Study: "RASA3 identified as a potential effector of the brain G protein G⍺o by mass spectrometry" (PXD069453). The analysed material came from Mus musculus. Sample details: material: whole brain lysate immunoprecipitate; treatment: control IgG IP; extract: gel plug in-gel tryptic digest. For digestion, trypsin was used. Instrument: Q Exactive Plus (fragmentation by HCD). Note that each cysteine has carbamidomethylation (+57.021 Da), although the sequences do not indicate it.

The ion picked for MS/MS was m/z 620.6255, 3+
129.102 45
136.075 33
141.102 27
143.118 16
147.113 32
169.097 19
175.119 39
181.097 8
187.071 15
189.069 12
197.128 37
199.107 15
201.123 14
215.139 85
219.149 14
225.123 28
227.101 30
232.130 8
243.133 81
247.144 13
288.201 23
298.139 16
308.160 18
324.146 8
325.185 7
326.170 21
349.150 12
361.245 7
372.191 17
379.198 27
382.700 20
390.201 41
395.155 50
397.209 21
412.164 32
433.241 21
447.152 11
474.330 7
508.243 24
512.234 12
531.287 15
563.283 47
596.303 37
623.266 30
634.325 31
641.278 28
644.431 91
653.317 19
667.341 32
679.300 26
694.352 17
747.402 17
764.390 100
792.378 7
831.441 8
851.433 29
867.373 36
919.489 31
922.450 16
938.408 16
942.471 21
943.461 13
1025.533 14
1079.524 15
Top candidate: EPADLDPEAASPAYSQAK
Conf.: 99%
Runners-up: n/a
Modified residues: none
Molecular formula: C80H122N20O31
Monoisotopic mass: 1858.8585 Da
Precursor error: -2.0 ppm
Explained intensity: 40%
Cleavages seen: 11 of 17
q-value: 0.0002
Species: Mus musculus
Order taken from the database: E1-P2, D4-D6, P7-E8, S15-A17
Labelled peaks:
* 129.102 = y1-H2O
* 136.075 = Imm-Y
* 147.113 = y1
* 199.107 = a2
* 201.123 = y2-NH3
* 227.101 = b2
* 298.139 = b3
* 326.170 = internal LDP
* 382.700 = y7++
* 395.155 = b4-H2O
* 397.209 = internal PADL
* 433.241 = y4
* 508.243 = b5-H2O
* 512.234 = internal PADLD
* 596.303 = y5
* 623.266 = b6-H2O
* 641.278 = b6
* 667.341 = y6
* 764.390 = y7
* 851.433 = y8
* 867.373 = b8
* 938.408 = b9